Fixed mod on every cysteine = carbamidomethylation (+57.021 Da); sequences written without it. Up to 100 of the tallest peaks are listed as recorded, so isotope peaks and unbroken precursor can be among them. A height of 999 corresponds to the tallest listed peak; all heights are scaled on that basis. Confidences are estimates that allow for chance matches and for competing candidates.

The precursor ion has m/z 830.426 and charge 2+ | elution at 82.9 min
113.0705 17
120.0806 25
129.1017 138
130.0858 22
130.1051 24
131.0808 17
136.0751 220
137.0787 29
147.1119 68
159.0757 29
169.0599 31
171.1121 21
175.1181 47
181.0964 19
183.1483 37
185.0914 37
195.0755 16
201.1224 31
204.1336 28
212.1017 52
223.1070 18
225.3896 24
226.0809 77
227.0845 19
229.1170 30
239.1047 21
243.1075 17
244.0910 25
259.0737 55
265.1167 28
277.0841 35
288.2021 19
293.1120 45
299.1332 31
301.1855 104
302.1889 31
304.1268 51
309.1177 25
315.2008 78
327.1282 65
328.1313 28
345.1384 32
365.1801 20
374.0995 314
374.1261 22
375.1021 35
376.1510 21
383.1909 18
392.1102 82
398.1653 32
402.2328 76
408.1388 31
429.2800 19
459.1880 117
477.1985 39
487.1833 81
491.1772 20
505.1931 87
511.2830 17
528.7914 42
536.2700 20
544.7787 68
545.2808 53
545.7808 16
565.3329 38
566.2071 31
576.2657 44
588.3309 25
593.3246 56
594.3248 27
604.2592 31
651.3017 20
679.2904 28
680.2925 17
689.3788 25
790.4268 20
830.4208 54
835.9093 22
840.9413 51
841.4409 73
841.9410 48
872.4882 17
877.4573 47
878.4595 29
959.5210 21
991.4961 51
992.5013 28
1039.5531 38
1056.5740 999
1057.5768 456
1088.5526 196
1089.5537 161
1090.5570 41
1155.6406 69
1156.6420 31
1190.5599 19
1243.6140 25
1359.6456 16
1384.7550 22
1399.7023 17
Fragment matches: y(10) at 1056.5740, y(10)+i at 1057.5768, b(3)-H2O at 374.0995, b(4) at 505.1931, b(3) at 392.1102, b(4)-H2O at 487.1833, y(11) at 1155.6406, b(2)-H2O at 259.0737, precursor(2+) at 830.4208, y(1) at 175.1181, a(5) at 576.2657, y(10)(2+) at 528.7914, a(4) at 477.1985, y(10)-NH3 at 1039.5531, b(3)-H2O+i at 375.1021, b(2) at 277.0841, b(5) at 604.2592, y(11)+i at 1156.6420, internal M[Oxidation]DL at 376.1510, y(9) at 959.5210, y(8) at 872.4882
Peptide: EM[Oxidation]DLVPSGQQLSLAR - 99%
PTMs: oxidation on M2
Chemical formula: C69H118N20O25S
Calculated mass: 1658.8298 Da
Matched intensity: 44%
Bonds covered: 7 of 14
Source protein: Ferritin-3, chloroplastic (FER3, Q9LYN2)
Neutral mass: 1658.837 Da

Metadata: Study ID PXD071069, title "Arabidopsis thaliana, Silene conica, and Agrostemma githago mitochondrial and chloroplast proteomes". Digestion of the proteins employed trypsin. Fragmentation by HCD; spectra measured on Q Exactive HF.